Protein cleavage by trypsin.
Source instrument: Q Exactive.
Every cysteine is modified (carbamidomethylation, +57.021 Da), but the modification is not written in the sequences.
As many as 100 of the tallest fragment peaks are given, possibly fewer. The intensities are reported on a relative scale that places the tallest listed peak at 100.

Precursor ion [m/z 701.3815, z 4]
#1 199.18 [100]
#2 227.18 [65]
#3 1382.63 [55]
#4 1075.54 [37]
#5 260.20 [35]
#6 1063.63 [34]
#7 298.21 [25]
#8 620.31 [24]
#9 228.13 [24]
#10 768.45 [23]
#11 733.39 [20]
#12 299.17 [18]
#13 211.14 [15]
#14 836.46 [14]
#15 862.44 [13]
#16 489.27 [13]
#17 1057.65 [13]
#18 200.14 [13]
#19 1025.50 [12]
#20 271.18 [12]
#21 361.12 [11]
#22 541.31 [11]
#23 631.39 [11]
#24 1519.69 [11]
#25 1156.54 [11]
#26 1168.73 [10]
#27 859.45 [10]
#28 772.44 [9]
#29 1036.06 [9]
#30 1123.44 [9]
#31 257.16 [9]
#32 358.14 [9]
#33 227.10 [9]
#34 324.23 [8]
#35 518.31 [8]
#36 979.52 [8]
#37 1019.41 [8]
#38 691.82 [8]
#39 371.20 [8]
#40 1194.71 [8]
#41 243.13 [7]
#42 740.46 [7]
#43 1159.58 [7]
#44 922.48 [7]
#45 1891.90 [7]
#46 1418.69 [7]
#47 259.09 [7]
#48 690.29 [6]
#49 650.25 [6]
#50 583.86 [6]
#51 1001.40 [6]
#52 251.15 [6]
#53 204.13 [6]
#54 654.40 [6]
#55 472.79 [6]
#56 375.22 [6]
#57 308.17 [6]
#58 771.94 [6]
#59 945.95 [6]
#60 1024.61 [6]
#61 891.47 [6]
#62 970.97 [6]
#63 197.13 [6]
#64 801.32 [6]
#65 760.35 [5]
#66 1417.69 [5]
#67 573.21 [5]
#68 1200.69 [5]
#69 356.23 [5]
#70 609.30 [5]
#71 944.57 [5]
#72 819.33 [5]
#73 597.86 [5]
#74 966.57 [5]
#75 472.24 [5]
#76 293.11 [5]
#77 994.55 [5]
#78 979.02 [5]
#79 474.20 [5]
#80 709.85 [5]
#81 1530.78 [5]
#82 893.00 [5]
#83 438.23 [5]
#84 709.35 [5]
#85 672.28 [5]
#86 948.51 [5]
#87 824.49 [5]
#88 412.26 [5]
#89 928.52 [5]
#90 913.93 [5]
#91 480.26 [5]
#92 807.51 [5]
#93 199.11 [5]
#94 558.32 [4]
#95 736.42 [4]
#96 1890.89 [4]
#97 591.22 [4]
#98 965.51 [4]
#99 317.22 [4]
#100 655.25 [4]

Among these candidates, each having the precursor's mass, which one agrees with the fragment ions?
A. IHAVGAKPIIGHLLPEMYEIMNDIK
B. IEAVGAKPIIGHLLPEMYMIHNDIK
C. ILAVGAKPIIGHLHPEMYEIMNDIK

Candidate C: ILAVGAKPIIGHLHPEMYEIMNDIK. The b and y ions that match come to 15 for A, 4 for B and 17 for C.

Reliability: almost certain
Fragment ions: {"260.20": "y2", "375.22": "y3", "489.27": "y4", "620.31": "y5", "733.39": "y6", "862.44": "y7", "1025.50": "y8", "1156.54": "y9", "1382.63": "y11", "691.82": "y11^2+", "1519.69": "y12", "760.35": "y12^2+", "913.93": "y15^2+", "1075.54": "y18^2+", "859.45": "y23^3+", "227.18": "b2", "298.21": "b3", "472.24": "y4-NH3", "199.18": "a2", "199.11": "internal PE-CO", "200.14": "internal AK", "211.14": "internal PI", "227.10": "internal PE", "228.13": "internal AVG", "243.13": "internal EI", "251.15": "internal HL", "257.16": "internal GAK", "293.11": "internal YE", "299.17": "internal AVGA", "308.17": "internal IGH", "324.23": "internal PII", "356.23": "internal VGAK", "358.14": "internal PEM", "361.12": "internal MND", "474.20": "internal IMND", "518.31": "internal PIIGH", "631.39": "internal PIIGHL", "650.25": "internal PEMYE"}